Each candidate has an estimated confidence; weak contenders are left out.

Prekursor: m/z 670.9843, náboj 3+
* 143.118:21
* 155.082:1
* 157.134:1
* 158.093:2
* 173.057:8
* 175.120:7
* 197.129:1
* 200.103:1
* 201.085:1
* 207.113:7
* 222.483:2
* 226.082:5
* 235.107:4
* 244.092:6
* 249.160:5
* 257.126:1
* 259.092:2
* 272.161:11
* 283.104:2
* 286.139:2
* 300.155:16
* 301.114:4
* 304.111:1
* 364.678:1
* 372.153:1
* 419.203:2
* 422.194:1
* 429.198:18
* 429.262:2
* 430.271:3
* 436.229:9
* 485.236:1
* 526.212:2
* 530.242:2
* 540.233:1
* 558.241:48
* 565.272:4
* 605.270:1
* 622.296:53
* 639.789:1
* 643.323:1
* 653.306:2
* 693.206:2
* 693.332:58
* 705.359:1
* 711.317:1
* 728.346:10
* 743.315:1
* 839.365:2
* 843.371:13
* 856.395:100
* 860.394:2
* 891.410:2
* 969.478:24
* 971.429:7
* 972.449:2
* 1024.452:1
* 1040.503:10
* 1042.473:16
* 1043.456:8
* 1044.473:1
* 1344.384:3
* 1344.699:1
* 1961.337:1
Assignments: {"y1+ +R": 175.120, "y3+ +NF": 436.229, "y4+ +E": 565.272, "y5+ +G": 622.296, "y6+ +A": 693.332, "y7+ +Y": 856.395, "y8+ +I": 969.478, "b2+ +[Carbamidomethyl]-IE": 300.155, "b3+ +E": 429.198, "b4+ +E": 558.241, "b6+ +LG": 728.346, "b7+ +D": 843.371, "b8+ +Q": 971.429, "b9+ +A": 1042.473, "y1-NH3+": 158.093, "y3-NH3+": 419.203, "y5-NH3+": 605.270, "y7-NH3+": 839.365, "b4-H2O+": 540.233, "b9-H2O+": 1024.452, "a1+": 143.118, "a2+": 272.161, "a4+": 530.242, "int GD": 173.057, "int QA": 200.103, "int YA-CO": 207.113, "int YA": 235.107, "int DQ": 244.092, "int EE": 259.092, "int LGD": 286.139, "int GDQ": 301.114, "int GDQA": 372.153}
Suggested sequence: [Carbamidomethyl]-IEEELGDQAIYAGENFR (confidence 70%) / IE[Carbamidomethyl]EELGDQAIYAGENFR (confidence 5%)
These differ only in where the modification sits.

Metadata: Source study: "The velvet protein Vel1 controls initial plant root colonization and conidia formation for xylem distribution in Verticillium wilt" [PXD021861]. This sample is of Verticillium dahliae JR2 origin. The sample: strain: JR2; material: mycelium; medium: potato dextrose medium; time: 72 h growth; extract: GFP-Trap affinity pull-down. Protease: trypsin. Instrument for these spectra: Q Exactive HF. Charge deconvolution was applied to those fragments whose charge was readable.